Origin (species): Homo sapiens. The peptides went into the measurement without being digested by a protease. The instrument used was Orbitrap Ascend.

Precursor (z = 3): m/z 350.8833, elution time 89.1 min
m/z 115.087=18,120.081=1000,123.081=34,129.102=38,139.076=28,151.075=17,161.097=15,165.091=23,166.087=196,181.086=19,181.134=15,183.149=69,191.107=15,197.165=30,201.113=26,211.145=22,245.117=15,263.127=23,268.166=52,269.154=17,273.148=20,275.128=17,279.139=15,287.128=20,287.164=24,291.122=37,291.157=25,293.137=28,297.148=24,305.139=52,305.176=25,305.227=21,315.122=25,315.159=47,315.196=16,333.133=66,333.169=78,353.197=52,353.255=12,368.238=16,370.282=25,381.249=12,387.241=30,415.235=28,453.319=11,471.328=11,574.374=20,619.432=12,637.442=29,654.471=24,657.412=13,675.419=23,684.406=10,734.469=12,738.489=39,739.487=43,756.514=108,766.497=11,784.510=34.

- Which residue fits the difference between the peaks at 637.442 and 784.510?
  Peak-to-peak difference 147.068; matches phenylalanine (F), residue mass 147.068.

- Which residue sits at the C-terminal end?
  Residue: phenylalanine (F).

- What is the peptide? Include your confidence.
    KKLPLGFTF, probability 99%

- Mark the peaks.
  120.081 = F immonium, 129.102 = b2²⁺, 166.087 = y1, 183.149 = int(LP-CO), 211.145 = int(LP), 268.166 = int(PLG), 353.255 = b3-NH3, 370.282 = b3, 381.249 = int(LPLG), 415.235 = int(PLGF), 619.432 = b6-H2O, 637.442 = b6, 756.514 = a7, 766.497 = b7-H2O, 784.510 = b7

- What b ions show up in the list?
  b2, b3, b6 and b7.

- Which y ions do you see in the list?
  y1.

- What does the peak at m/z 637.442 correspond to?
  m/z 637.442 is due to b6, that is, the first 6 residues (KKLPLG), charge 1+.